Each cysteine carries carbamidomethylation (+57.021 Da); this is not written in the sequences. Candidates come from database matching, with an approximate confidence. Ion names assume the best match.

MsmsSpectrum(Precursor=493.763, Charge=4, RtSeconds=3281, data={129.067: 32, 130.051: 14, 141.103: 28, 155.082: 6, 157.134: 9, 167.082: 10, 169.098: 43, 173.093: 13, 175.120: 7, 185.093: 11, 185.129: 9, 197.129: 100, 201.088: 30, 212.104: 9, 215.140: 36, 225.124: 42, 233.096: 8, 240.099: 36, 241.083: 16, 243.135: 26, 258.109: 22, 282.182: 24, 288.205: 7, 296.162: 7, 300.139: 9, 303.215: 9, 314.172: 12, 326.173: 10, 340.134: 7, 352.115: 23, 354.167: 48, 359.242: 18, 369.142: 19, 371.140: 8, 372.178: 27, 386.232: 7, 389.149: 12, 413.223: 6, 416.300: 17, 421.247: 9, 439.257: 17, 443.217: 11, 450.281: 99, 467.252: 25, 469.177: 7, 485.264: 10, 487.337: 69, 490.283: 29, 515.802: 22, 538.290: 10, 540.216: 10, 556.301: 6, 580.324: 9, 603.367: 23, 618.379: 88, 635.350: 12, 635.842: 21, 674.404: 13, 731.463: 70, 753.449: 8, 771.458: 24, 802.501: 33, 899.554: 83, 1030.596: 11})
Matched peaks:
| m/z | ion |
|---|---|
| 303.215 | y2 +RK |
| 416.300 | y3 +L |
| 487.337 | y4 +A |
| 618.379 | y5 +M |
| 731.463 | y6 +L |
| 802.501 | y7 +A |
| 899.554 | y8 +P |
| 450.281 | y8(2+) |
| 1030.596 | y9 +M |
| 515.802 | y9(2+) |
| 580.324 | y10(2+) +E |
| 243.135 | b2 +EI |
| 372.178 | b3 +E |
| 485.264 | b4 +I |
| 556.301 | b5 +A |
| 635.350 | y11-H2O(2+) |
| 635.842 | y11-NH3(2+) |
| 225.124 | b2-H2O |
| 354.167 | b3-H2O |
| 467.252 | b4-H2O |
| 538.290 | b5-H2O |
| 215.140 | a2 |
| 141.103 | int PA-CO |
| 157.134 | int IA-CO |
| 169.098 | int PA |
| 173.093 | int AE-CO |
| 185.129 | int IA |
| 201.088 | int AE |
| 240.099 | int EQ-H2O |
| 258.109 | int EQ |
| 282.182 | int PAL |
| 296.162 | int EIA-H2O |
| 300.139 | int MPA |
| 314.172 | int EIA |
| 371.140 | int QEM-H2O |
| 389.149 | int QEM |
| 413.223 | int MPAL |
| 443.217 | int EIAE |
Interpretation: EIEIAEQEMPALMALRK - near certain
Molecular formula: C85H146N22O27S2
Monoisotopic mass: 1971.0169 Da
Explained intensity: 70%
Cleavages seen: 13 of 16
Organism: Homo sapiens
Order not shown by the fragments: E1-I2, E6-Q7, R16-K17

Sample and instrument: Organism: Homo sapiens. Enzymatic digestion was performed using trypsin. Fragmentation mode: HCD.